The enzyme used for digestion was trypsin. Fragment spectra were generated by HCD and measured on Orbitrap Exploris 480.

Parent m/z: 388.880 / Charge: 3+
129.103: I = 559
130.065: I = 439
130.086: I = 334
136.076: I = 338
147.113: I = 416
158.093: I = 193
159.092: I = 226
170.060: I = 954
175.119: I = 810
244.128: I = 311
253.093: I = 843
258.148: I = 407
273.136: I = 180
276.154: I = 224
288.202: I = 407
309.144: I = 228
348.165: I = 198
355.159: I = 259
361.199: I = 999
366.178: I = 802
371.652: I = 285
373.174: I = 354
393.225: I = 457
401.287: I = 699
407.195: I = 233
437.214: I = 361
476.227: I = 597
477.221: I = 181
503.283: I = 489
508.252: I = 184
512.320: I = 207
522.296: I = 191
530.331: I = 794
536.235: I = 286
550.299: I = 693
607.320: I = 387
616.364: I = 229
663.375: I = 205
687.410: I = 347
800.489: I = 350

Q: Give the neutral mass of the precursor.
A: M = (m/z − 1.00728) × 3 = 1163.618 Da.

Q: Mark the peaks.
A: y1 +R at 175.119 | y2 +L at 288.202 | y3 +L at 401.287 | y4 +E at 530.331 | b2 +KD at 244.128 | b3 +Y at 407.195 | b4 +E at 536.235 | y1-NH3 at 158.093 | y4-H2O at 512.320 | b5-H2O++ at 309.144 | imm Y at 136.076

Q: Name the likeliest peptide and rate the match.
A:
#1 KDYEVELLR [0.99]
Further peaks fit a co-eluting peptide: IDHLALLNEK/3 at m/z 389.22, with y1 at 147.113 | y2 at 276.154 | b3 at 366.178 | y4 at 503.283 | b5 at 550.299 | y5 at 616.364 | y7 at 800.489